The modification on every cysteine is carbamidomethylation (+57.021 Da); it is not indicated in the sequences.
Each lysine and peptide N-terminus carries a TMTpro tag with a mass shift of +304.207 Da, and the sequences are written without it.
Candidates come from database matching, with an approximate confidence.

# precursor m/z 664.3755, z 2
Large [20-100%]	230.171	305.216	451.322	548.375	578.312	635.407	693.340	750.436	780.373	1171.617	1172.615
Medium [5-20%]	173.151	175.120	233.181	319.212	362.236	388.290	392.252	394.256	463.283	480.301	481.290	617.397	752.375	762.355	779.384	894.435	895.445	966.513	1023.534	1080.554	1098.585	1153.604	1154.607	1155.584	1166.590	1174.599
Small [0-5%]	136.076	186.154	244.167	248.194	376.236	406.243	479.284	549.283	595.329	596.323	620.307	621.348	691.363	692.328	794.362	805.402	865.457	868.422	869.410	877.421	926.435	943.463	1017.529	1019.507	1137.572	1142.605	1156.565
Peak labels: [(451.32, "y1 +K"), (548.38, "y2 +P"), (635.41, "y3 +S"), (750.44, "y4 +D"), (865.46, "y5 +D"), (966.51, "y6 +T"), (362.24, "b1 +G"), (463.28, "b2 +T"), (578.31, "b3 +D"), (693.34, "b4 +D"), (780.37, "b5 +S"), (877.42, "b6 +P"), (617.40, "y3-18"), (762.36, "b5-18"), (752.38, "a5"), (305.22, "whole tag")]
Interpretation: GTDDSPK [very high, 99%]
Elemental formula: C44[13C]14H96N10[15N]4O20 | Theoretical neutral mass: 1326.7276 Da | Mass error: +6.6 ppm | Matched intensity: 51% | Bond coverage: 6 of 6 | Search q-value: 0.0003 | Measured neutral mass: 1326.736 Da

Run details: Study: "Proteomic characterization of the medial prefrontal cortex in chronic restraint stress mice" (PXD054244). Taxon: Mus musculus. Sample conditions: material: medial prefrontal cortex. Protease for the digest: trypsin. Data were collected on Orbitrap Fusion Lumos.